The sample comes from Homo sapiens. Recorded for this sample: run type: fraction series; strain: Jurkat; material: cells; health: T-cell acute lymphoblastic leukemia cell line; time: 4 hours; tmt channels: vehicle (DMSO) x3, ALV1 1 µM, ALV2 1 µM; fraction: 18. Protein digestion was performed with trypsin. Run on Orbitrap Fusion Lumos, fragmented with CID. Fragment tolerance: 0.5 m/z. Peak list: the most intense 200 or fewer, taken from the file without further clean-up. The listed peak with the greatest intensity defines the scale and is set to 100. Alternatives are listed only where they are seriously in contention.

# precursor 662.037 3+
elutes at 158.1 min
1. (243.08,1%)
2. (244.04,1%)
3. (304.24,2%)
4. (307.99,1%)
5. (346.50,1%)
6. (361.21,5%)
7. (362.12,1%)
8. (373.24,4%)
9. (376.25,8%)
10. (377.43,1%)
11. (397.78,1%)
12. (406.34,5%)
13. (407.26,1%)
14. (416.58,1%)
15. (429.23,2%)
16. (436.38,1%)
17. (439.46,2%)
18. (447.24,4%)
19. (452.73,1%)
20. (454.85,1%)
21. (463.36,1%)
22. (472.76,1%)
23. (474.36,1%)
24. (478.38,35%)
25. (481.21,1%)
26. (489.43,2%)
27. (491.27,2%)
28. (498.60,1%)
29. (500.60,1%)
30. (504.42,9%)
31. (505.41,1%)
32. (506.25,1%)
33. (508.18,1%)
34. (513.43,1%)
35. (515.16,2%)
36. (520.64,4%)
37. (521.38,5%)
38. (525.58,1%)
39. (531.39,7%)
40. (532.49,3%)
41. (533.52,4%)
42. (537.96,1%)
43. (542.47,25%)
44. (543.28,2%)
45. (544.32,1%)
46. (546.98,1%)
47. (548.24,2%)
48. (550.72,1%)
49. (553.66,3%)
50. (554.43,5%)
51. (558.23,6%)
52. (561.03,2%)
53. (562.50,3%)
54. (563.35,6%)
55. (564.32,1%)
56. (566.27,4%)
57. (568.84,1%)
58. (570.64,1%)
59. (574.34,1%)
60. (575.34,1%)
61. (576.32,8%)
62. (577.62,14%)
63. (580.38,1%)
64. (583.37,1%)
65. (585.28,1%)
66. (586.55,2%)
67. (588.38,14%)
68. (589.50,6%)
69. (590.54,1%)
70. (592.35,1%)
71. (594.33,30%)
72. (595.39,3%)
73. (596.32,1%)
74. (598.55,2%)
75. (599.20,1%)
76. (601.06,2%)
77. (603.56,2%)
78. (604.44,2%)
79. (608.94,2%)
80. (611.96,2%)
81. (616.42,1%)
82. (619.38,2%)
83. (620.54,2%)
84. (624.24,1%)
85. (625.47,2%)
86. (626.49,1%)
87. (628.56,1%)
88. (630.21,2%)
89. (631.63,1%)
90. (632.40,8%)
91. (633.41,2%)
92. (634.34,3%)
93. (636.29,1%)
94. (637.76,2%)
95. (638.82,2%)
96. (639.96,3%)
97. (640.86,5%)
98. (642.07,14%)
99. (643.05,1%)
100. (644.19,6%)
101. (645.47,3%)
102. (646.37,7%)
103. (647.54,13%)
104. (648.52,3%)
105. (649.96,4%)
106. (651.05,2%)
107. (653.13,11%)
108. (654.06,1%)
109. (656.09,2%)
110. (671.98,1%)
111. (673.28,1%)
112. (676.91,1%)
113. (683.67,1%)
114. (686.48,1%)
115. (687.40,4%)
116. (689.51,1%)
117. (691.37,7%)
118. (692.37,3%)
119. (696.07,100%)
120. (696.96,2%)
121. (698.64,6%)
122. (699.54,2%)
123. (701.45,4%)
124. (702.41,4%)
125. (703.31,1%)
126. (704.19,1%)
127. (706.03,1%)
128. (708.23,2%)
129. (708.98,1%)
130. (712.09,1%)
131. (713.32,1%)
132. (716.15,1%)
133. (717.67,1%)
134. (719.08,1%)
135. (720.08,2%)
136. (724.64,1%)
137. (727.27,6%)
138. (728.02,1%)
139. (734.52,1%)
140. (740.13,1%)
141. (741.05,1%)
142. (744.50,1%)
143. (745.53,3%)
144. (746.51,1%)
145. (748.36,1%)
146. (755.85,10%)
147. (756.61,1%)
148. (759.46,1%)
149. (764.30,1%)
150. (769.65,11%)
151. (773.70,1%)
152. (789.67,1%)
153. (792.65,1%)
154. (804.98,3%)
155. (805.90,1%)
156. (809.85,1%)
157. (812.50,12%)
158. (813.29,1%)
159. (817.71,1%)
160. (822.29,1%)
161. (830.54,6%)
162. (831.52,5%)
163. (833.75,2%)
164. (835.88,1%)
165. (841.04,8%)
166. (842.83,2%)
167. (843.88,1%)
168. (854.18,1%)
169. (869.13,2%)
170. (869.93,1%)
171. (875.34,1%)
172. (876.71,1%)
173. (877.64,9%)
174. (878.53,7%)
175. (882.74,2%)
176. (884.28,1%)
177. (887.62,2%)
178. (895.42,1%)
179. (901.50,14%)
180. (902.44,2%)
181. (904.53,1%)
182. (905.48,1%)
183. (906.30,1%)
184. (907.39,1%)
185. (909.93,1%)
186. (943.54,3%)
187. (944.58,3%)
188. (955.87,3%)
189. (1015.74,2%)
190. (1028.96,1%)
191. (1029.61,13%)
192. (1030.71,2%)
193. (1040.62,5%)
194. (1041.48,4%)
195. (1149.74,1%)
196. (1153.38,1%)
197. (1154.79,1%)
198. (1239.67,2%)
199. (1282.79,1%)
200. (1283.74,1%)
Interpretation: STEEFPPLQPILQQK[+229.1629]
Estimated confidence: firm
Modified residues: a TMT 6/10/11-plex tag on K15 | Elemental formula: C88[13C]4H147N20[15N]O27 | Calculated mass: 1983.0880 Da | Share of listed intensity explained: 42% | Cleavages seen: 9 of 14 | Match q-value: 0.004
Annotation: 376.25 y1; 377.43 y1 isotope; 447.24 b4; 478.38 y6 2+; 504.42 y2; 505.41 y2 isotope; 542.47 y7 2+; 576.32 b5-H2O; 594.33 b5; 595.39 b5 isotope; 632.40 y3; 633.41 y3 isotope; 647.54 y9 2+; 691.37 b6; 692.37 b6 isotope; 696.07 y10 2+; 745.53 y4; 746.51 y4 isotope; 769.65 y11 2+; 804.98 b14 2+; 901.50 b8; 902.44 b8 isotope; 1029.61 b9; 1030.71 b9 isotope